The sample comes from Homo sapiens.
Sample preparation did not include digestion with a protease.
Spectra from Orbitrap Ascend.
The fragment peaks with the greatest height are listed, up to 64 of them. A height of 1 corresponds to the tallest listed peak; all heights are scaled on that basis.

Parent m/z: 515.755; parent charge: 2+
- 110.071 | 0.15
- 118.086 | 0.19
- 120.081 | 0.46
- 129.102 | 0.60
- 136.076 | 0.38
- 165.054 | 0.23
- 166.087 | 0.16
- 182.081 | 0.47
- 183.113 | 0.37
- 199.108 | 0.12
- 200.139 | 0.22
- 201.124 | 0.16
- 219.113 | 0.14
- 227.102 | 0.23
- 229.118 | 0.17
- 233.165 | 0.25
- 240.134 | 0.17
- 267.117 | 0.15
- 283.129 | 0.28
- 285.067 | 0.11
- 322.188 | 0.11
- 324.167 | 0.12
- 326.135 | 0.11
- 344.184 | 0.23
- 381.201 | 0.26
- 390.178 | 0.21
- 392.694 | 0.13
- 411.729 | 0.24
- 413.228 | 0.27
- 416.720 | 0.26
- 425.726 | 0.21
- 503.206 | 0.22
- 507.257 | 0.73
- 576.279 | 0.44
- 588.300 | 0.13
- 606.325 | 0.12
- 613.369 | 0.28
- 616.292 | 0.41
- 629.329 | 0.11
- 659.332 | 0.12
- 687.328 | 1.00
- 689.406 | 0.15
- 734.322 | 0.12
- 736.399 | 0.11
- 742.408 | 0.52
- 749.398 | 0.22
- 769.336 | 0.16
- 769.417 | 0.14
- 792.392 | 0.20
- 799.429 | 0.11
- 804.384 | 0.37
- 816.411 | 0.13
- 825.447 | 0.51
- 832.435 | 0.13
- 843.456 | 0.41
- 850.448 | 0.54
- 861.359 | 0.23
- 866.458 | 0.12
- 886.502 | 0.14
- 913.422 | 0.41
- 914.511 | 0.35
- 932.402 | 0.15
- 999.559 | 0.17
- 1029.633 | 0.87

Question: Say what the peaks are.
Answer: y1 (118.086), y3 (344.184), y7 (736.399), b4 (503.206), b5 (616.292), b6 (687.328), b7(2+) (392.694), b8 (913.422), y2-H2O (229.118), a2 (267.117), a5 (588.300), a6 (659.332), internal AHI (322.188), H immonium (110.071), Y immonium (136.076)

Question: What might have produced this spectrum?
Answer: YMAHIAPEV
Assignment confidence: 0.99
Lower-ranked matches: none